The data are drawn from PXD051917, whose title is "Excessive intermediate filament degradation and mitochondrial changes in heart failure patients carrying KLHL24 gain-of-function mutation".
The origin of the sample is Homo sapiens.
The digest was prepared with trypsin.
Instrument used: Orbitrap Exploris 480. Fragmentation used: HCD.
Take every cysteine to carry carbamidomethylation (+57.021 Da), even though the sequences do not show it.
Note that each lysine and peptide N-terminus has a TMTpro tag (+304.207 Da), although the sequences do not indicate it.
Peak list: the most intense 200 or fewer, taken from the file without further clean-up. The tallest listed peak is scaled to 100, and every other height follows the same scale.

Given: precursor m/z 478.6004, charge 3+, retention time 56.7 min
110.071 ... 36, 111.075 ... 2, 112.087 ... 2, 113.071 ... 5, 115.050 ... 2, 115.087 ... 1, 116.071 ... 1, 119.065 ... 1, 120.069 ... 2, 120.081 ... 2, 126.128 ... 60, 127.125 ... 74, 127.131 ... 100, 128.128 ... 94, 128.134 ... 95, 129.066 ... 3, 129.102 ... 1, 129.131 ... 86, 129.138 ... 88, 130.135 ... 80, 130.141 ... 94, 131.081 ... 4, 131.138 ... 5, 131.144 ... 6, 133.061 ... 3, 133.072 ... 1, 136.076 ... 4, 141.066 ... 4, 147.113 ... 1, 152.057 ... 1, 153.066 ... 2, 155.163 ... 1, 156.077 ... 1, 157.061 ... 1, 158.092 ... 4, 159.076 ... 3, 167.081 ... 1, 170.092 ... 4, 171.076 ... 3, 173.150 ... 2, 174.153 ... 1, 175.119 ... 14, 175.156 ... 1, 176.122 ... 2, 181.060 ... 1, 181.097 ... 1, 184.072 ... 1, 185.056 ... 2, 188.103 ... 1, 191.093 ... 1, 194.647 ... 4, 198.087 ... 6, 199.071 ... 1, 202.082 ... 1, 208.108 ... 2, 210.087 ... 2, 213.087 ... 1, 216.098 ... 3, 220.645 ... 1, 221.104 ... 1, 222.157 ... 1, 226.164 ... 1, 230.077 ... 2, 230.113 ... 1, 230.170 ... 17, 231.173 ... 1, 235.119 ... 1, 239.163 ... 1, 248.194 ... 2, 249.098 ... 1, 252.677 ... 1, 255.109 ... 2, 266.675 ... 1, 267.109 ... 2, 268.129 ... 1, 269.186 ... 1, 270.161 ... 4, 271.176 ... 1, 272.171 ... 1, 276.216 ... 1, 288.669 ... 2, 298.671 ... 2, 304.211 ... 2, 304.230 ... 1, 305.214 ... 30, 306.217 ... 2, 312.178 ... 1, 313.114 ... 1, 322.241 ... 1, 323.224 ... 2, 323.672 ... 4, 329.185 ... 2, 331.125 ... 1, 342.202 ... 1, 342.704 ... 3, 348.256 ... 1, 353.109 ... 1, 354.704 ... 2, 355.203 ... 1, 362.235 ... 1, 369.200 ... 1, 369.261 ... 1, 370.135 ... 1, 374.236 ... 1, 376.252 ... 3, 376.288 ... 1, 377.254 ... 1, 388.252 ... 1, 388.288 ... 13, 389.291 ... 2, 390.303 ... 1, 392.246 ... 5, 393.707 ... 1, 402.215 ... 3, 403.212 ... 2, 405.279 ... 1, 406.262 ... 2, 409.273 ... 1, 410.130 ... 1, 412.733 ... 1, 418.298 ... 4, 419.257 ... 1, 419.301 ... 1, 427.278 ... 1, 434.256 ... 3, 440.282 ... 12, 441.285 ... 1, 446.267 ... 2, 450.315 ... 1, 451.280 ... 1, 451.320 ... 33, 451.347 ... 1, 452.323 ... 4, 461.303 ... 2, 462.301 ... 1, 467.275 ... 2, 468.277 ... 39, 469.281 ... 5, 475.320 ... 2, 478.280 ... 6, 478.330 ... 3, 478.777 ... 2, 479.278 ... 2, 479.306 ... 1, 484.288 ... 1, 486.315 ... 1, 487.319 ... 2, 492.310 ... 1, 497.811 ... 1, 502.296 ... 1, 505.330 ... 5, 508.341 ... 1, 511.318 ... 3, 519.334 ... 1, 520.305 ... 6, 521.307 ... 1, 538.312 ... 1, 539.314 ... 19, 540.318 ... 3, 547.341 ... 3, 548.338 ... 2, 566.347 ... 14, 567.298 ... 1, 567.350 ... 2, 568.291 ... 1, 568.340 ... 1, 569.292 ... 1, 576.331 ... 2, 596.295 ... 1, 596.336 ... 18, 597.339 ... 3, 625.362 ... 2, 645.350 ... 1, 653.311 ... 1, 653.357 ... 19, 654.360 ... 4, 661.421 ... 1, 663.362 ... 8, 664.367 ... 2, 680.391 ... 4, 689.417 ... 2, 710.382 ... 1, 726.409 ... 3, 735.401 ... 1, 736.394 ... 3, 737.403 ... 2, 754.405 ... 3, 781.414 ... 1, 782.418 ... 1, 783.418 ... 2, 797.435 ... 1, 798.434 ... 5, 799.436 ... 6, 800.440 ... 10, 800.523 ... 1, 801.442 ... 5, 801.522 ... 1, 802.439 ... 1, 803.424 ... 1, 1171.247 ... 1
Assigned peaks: 451.320 -> y1; 226.164 -> y1 2+; 566.347 -> y2; 680.391 -> y3; 468.277 -> b1; 539.314 -> b2; 596.336 -> b3; 653.357 -> b4; 754.405 -> b5; 548.338 -> y2-H2O; 663.362 -> y3-NH3; 736.394 -> b5-H2O; 440.282 -> a1; 511.318 -> a2; 568.340 -> a3; 625.362 -> a4; 726.409 -> a5; 198.087 -> int(GGT-H2O); 216.098 -> int(GGT); 313.114 -> int(TND-H2O); 331.125 -> int(TND); 136.076 -> Y immonium; 305.214 -> tag ion; 126.128 -> reporter; 127.125 -> reporter; 127.131 -> reporter; 128.128 -> reporter; 128.134 -> reporter; 129.131 -> reporter; 129.138 -> reporter; 130.135 -> reporter; 130.141 -> reporter; 131.138 -> reporter; 131.144 -> reporter; 306.217 -> tag ion 13C; 441.285 -> a1 13C; 452.323 -> y1 13C; 469.281 -> b1 13C; 540.318 -> b2 13C; 567.350 -> y2 13C; 597.339 -> b3 13C; 654.360 -> b4 13C; 664.367 -> y3-NH3 13C; 737.403 -> b5-H2O 13C
Candidates: {"YAGGTNDK": "confident, 99%"}
Theoretical neutral mass: 1432.7807 Da
Precursor error: -1.0 ppm
Share of listed intensity explained: 75%
Protein's organism: Homo sapiens
Measured neutral mass: 1432.779 Da
Order not shown by the fragments: none